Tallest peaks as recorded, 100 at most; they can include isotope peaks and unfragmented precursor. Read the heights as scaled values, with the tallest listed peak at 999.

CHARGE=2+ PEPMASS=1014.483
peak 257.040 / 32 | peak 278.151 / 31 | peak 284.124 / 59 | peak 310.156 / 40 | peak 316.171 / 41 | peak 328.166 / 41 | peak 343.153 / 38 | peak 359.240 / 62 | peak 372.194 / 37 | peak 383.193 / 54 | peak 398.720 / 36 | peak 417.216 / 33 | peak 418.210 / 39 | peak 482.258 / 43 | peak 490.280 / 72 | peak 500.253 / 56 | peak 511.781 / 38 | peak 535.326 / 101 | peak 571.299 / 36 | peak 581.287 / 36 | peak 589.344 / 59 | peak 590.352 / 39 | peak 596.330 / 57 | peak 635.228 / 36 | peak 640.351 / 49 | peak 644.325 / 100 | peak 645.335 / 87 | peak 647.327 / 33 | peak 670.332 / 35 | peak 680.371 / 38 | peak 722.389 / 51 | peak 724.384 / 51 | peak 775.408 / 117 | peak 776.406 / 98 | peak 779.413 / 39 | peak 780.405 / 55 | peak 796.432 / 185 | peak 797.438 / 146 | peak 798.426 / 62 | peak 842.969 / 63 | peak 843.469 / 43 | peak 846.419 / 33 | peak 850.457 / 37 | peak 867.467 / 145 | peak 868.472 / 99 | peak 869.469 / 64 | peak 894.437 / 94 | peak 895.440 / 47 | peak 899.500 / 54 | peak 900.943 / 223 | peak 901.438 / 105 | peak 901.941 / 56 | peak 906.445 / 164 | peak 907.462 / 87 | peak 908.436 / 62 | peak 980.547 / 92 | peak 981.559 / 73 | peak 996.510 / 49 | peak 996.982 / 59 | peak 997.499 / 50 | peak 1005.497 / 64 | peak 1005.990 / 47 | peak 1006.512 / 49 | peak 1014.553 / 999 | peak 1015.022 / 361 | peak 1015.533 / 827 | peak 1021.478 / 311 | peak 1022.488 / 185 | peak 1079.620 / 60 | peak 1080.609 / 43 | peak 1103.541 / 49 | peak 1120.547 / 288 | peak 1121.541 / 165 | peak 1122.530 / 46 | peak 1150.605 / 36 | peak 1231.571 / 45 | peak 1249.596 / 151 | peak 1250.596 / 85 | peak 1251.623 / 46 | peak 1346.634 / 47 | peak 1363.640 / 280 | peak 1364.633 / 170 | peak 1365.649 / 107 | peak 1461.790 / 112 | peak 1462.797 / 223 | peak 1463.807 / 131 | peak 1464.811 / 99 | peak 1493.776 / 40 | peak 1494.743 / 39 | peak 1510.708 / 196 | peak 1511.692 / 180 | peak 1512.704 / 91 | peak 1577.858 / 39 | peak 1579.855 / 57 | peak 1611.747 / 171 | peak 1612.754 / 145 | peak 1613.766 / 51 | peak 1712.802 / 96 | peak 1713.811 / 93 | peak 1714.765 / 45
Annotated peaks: 359.24 y3 | 490.28 y4 | 589.34 y5 | 775.41 y7 | 906.45 y8 | 1021.48 y9 | 1120.55 y10 | 1249.60 y11 | 1363.64 y12 | 1510.71 y13 | 1611.75 y14 | 1712.80 y15 | 316.17 b3 | 417.22 b4 | 908.44 b8 | 1122.53 b10 | 1103.54 y10-NH3 | 1231.57 y11-H2O | 1346.63 y12-NH3 | 500.25 b5-H2O | 647.33 b6-H2O | 1005.50 parent-H2O²⁺ | 590.35 y5 isotope | 776.41 y7 isotope | 1005.99 parent-H2O²⁺ isotope | 1022.49 y9 isotope | 1121.54 y10 isotope | 1250.60 y11 isotope | 1364.63 y12 isotope | 1612.75 y14 isotope | 1613.77 y14 2nd isotope | 1713.81 y15 isotope
Leading candidate: AMLTTFNEVDMGEVMALR - very strong
Calculated mass: 2026.9526 Da
Explained intensity: 34%
Bond coverage: 12 of 17
Observed mass: 2026.951 Da
Peptide ends: one end was not made by the enzyme
Order taken from the database: A1-L3, G12-E13, A16-R18

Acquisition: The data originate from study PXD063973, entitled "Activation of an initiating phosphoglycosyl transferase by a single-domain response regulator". Source species: Myxococcus xanthus DK 1622. Cells grown exponentially in 1% CTT broth; whole-cell SLS lysis, trypsin digest and DIA, or biotin labelling, streptavidin pull-down and on-bead digest with DDA; nanoLC C18, Orbitrap Exploris 480, HCD. Recorded for this sample: strain: DK1622 background; material: cells. The protease here was trypsin. Data were collected with HCD fragmentation on Orbitrap Exploris 480.